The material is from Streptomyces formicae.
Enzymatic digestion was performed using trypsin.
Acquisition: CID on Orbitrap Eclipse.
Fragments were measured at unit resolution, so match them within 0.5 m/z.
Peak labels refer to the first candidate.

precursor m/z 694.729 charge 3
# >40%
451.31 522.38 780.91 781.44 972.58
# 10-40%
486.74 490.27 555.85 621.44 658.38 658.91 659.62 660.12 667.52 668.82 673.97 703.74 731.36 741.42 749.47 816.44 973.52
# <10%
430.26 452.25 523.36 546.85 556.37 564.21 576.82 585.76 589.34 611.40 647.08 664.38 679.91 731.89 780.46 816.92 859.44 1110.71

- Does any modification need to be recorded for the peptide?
  Yep: a TMTpro tag on the N-terminus and a TMTpro tag on K14.

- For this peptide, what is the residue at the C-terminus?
  K (lysine).

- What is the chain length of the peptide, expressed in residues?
  The peptide is 14 residues long.

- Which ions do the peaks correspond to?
  451.31 y1, 522.38 y2, 621.44 y3, 749.47 y4, 1110.71 y7, 555.85 y7++, 741.42 y10++, 859.44 b6, 430.26 b6++, 972.58 b7, 486.74 b7++, 585.76 b9++, 667.52 b10++, 731.36 b11++, 780.91 b12++, 816.44 b13++, 546.85 y7-H2O++, 576.82 b9-H2O++, 658.38 b10-H2O++, 452.25 y1 iso1, 523.36 y2 iso1, 973.52 b7 iso1

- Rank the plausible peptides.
  1) [TMTpro]-GPAAEELPTYQVAK[TMTpro] [confident, 99%]

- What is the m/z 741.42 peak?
  m/z 741.42 is y10++: the last 10 residues (EELPTYQVAK), charge 2+.

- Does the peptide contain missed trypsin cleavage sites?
  There are none.

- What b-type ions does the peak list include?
  b6, b7, b9, b10, b11, b12 and b13.

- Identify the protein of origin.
  Putative glutamate binding protein (KY5_6690, A0A291QJH0), residues 39 to 52.